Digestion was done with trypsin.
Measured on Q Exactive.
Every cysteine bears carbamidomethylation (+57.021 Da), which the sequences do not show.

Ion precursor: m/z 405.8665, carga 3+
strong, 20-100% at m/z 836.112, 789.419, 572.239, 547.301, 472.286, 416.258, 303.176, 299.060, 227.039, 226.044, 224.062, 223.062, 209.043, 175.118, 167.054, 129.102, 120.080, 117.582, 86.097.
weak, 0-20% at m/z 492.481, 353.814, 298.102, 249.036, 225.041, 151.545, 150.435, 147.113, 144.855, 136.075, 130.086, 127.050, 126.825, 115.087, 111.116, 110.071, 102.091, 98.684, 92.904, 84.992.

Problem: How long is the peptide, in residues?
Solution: 10 residues.

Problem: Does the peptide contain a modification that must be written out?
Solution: No, there is none to report.

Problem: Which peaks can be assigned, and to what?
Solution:
y1	175.118
y3	416.258
immonium L/I	86.097
b5	572.239
y4	547.301
y2	303.176

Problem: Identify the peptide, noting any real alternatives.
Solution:
1) GDERNPMLQR 0.99

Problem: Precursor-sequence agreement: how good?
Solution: The expected m/z is 405.8681, making the error -4.1 ppm.

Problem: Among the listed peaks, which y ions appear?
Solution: y1, y2, y3 and y4.

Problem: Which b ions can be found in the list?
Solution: b5.

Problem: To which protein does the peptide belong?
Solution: Threonine--tRNA ligase (thrS, A0A0K2G831), residues 206 to 215.